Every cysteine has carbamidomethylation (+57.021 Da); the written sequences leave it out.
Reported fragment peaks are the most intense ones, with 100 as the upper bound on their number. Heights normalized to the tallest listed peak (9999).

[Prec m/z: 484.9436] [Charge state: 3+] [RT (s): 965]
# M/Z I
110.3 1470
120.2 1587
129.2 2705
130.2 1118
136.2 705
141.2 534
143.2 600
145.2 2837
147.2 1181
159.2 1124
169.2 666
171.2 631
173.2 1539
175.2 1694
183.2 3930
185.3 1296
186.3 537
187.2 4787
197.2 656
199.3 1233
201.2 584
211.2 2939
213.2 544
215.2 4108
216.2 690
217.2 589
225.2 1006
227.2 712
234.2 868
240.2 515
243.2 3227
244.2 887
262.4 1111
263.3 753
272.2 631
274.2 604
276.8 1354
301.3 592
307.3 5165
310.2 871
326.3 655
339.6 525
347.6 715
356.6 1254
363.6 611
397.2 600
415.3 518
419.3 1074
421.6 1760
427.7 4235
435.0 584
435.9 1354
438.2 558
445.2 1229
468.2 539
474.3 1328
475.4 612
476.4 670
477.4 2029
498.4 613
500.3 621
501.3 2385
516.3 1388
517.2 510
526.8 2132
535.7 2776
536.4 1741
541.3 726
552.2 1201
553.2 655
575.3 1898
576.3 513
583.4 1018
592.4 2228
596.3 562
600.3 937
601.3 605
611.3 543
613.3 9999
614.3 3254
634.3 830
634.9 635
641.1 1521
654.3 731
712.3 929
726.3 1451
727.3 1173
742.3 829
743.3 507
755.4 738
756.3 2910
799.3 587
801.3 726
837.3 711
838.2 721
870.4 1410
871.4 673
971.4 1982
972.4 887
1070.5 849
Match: TAPLVTGTHTSLVR
Estimated probability: 99%
Not ruled out: none
Calculated mass: 1451.8096 Da
Precursor error: -0.5 ppm
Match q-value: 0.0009
Precursor neutral mass: 1451.809 Da
Fragment matches: 110.3: imm(H) | 145.2: a2 | 173.2: b2 | 175.2: y1 | 274.2: y2 | 427.7: y12^3+ | 435.9: y8^2+ | 474.3: y4 | 535.7: y10^2+ | 575.3: y5 | 576.3: y5 M+1 | 583.4: b6 | 592.4: y11^2+ | 641.1: y12^2+ | 712.3: y6 | 870.4: y8 | 871.4: y8 M+1 | 971.4: y9 | 972.4: y9 M+1 | 1070.5: y10

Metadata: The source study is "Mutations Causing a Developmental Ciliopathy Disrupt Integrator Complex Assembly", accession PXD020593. Organisms in this study: Drosophila melanogaster and Homo sapiens. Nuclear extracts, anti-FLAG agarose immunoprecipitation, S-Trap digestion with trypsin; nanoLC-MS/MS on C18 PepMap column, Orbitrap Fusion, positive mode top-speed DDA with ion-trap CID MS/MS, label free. The enzyme used for digestion was trypsin. Analysis was carried out on Orbitrap Fusion. Fragments were measured at unit resolution, so match them within 0.5 m/z.